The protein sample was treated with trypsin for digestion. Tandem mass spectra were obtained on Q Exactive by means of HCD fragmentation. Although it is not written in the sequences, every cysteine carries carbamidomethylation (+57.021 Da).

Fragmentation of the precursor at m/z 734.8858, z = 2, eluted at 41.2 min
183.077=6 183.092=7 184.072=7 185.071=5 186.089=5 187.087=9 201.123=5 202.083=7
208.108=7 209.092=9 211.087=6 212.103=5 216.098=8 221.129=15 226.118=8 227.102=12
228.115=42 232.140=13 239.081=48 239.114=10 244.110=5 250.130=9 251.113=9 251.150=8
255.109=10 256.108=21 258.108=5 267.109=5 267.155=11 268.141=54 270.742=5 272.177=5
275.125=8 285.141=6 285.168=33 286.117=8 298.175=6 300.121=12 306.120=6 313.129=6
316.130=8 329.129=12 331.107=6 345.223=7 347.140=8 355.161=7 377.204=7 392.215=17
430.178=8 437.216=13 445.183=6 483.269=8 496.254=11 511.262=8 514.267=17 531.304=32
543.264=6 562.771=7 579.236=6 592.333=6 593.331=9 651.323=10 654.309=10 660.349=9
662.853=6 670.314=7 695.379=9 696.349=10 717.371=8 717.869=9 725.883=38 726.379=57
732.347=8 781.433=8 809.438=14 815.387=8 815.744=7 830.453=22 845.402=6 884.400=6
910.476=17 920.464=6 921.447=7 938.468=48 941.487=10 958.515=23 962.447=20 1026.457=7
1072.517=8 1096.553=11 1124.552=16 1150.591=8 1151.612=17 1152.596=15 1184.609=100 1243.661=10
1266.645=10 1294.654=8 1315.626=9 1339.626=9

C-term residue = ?
Residue: arginine (R).

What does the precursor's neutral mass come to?
(m/z − 1.00728) × 2 = 1467.757 Da.

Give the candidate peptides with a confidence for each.
QRPEQGLEWIGR
Probability: 99%
Also possible: none

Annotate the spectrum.
- 186.089: int(QG)
- 209.092: int(PE-H2O)
- 227.102: int(PE)
- 232.140: y2
- 258.108: int(EQ)
- 267.155: b2-H2O
- 268.141: b2-NH3
- 285.168: b2
- 316.130: int(EW)
- 345.223: y3
- 355.161: int(PEQ)
- 483.269: a4
- 511.262: b4
- 531.304: y4
- 562.771: b9++
- 654.309: int(PEQGLE)
- 660.349: y5
- 696.349: b6
- 725.883: p-H2O++
- 726.379: p-NH3++
- 781.433: a7
- 809.438: b7
- 830.453: y7
- 910.476: a8
- 920.464: b8-H2O
- 921.447: b8-NH3
- 938.468: b8
- 941.487: y8-NH3
- 958.515: y8
- 1096.553: a9
- 1124.552: b9
- 1184.609: y10
- 1294.654: b11

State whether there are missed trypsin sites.
Zero.

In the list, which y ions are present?
y2, y3, y4, y5, y7, y8 and y10.

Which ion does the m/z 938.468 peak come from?
The peak at m/z 938.468 is the ion b8, which here means the first 8 residues (QRPEQGLE), charge 1+.